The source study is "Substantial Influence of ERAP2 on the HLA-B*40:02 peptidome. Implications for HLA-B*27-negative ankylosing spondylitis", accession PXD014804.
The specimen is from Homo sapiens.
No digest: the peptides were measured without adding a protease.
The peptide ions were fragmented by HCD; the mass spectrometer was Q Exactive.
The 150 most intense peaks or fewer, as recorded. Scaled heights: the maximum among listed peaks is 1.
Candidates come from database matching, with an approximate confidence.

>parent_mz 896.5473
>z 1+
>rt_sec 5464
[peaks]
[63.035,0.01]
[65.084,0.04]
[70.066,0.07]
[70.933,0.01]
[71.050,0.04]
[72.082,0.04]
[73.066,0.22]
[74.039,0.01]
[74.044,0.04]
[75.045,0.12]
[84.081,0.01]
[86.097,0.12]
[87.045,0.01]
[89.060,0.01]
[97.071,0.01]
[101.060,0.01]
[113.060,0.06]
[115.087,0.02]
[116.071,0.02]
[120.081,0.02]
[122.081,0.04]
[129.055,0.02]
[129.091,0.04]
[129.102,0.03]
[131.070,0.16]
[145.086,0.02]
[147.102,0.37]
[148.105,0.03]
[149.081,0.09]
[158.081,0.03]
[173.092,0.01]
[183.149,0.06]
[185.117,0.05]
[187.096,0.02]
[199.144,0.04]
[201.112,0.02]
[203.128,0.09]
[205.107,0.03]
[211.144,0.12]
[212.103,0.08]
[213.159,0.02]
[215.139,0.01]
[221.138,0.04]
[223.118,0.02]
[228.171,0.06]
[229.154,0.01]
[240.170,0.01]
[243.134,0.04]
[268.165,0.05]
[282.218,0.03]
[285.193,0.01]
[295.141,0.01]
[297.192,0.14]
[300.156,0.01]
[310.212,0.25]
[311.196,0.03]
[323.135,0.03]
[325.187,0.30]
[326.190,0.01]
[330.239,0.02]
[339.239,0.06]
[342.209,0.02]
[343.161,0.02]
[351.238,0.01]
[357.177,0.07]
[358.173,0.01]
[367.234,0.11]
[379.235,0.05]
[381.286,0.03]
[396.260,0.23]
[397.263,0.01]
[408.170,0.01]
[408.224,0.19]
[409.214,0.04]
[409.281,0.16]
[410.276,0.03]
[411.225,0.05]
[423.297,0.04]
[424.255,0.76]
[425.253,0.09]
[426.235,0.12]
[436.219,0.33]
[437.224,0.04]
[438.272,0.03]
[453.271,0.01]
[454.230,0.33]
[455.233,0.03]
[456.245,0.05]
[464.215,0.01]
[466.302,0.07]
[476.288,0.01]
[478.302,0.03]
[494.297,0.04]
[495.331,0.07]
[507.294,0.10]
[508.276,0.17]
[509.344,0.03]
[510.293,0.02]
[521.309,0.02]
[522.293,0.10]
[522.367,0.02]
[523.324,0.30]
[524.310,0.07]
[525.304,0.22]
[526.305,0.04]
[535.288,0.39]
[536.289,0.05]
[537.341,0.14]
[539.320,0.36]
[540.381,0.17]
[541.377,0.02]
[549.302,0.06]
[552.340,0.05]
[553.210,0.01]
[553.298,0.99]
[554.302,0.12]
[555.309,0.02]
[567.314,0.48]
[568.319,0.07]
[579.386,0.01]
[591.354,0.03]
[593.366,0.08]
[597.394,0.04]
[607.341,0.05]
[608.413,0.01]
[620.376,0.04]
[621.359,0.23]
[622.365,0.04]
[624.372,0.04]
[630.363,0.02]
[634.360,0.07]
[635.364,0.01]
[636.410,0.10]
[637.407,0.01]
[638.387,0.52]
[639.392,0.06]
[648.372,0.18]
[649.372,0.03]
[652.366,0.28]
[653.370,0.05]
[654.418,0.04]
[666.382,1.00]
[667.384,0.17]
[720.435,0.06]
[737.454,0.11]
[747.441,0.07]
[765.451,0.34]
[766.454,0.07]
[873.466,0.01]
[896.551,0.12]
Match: IEGGPLVVL
P(correct): 0.99
Cleavages seen: 7 of 8 | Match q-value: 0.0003 | Neutral mass: 895.540 Da
Marked peaks:
  666.382 b7
  638.387 a7
  567.314 b6
  539.320 a6
  765.451 b8
  454.230 b5
  436.219 b5-H2O
  325.187 GGPL internal
  310.212 PLV internal
  648.372 b7-H2O
  540.381 y5
  667.384 b7 13C
  409.281 PLVV internal
  426.235 a5
  86.097 Imm-L/I
  896.551 parent
  367.234 GPLV internal
  737.454 a8
  212.103 GGP internal
  70.066 Imm-P
  568.319 b6 13C
  766.454 b8 13C
  747.441 b8-H2O
  357.177 b4
  639.392 a7 13C
  549.302 b6-H2O
  268.165 GPL internal
  72.082 Imm-V
  437.224 b5-H2O 13C
  654.418 y7
  243.134 b2
  597.394 y6
  455.233 b5 13C
  649.372 b7-H2O 13C
  213.159 y2-H2O
  330.239 y3
  326.190 GGPL internal 13C
  215.139 a2
  300.156 b3